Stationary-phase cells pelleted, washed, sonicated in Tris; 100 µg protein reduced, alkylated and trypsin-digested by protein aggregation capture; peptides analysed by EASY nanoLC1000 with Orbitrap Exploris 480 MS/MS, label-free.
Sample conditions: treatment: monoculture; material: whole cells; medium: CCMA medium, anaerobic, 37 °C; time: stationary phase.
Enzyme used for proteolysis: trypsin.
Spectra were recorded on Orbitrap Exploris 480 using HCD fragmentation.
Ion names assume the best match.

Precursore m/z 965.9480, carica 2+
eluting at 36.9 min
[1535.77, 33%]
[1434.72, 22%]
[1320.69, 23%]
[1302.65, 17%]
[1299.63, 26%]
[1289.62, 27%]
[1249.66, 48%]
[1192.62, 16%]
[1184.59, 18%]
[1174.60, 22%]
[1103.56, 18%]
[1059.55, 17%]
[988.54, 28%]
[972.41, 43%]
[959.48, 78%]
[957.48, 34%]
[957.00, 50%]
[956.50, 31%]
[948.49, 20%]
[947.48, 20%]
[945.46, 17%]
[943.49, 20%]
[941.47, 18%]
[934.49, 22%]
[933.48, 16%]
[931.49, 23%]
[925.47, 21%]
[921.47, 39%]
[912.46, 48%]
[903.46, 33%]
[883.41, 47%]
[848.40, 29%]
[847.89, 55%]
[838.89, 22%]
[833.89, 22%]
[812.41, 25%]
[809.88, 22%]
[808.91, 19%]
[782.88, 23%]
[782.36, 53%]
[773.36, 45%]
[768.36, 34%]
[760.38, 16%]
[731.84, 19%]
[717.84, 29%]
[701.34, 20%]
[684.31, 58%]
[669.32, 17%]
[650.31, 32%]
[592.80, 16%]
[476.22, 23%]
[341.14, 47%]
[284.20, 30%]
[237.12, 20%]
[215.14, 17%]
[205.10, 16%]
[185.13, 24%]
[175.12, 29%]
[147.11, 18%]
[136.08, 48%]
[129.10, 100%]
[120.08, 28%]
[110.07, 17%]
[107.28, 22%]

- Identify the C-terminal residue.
  F, that is, phenylalanine.

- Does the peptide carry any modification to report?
  Modifications to report: none.

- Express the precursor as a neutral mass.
  It comes to 1929.881 Da, via (m/z − 1.00728) × 2.

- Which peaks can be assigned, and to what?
  237.12,y2
972.41,y9
684.31,b5
812.41,b6
959.48,b7
1184.59,b10
592.80,b10++
1299.63,b11
650.31,b11++
731.84,b12++
782.36,b13++
847.89,b14++
883.41,b15++
941.47,b7-H2O
773.36,b13-H2O++
838.89,b14-H2O++
931.49,a7
341.14,internal-PGAD
120.08,imm. F
136.08,imm. Y

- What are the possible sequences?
  RPEWDKFPGADYTMAF (0.99)

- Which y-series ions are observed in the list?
  y2 and y9.

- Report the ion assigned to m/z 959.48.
  That's b7 at m/z 959.48, in other words the first 7 residues (RPEWDKF), charge 1+.

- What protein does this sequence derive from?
  Proline--tRNA ligase (proS, Q6LZD3, Methanococcus maripaludis), residues 190 to 205.

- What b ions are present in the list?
  b5, b6, b7, b10, b11, b12, b13, b14 and b15.